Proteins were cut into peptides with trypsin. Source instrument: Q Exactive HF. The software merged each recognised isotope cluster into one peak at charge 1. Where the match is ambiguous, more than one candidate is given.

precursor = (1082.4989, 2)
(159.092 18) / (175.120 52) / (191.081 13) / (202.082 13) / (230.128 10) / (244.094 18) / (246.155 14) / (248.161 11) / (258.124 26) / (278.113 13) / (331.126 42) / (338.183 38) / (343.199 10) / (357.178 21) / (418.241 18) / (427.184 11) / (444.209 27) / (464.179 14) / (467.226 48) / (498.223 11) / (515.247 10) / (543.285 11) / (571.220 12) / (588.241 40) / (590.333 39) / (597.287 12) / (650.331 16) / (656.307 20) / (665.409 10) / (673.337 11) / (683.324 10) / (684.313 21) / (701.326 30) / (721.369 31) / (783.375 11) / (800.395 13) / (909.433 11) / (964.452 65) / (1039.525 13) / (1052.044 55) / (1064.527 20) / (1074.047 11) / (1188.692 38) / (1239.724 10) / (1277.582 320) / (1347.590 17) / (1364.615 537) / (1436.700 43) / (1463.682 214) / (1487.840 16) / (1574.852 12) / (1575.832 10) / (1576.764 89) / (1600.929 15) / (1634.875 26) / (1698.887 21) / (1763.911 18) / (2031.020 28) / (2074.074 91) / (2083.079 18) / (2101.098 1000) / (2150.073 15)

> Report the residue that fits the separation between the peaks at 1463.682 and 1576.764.
The match is leucine or isoleucine (L/I): gap 113.082, residue mass 113.084.

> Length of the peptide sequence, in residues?
Number of residues: 20.

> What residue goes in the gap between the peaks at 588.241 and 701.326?
A gap of 113.085 fits leucine or isoleucine (L/I), residue mass 113.084.

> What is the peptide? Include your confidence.
AWSNELVSPTDNEATMTAAR, probability 99%

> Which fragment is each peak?
175.120 y1; 246.155 y2; 418.241 y4; 650.331 y6; 721.369 y7; 964.452 y9; 1277.582 y12; 1364.615 y13; 1463.682 y14; 1576.764 y15; 258.124 b2; 588.241 b5; 701.326 b6; 800.395 b7; 1347.590 y13-17; 571.220 b5-17; 783.375 b7-17; 230.128 a2; 202.082 internal SN; 244.094 internal NE; 331.126 internal SNE; 357.178 internal NEL; 444.209 internal SNEL; 159.092 Imm-W

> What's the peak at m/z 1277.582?
Peak m/z 1277.582 -> y12: the last 12 residues (PTDNEATMTAAR), charge 1+.

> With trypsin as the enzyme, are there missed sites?
None.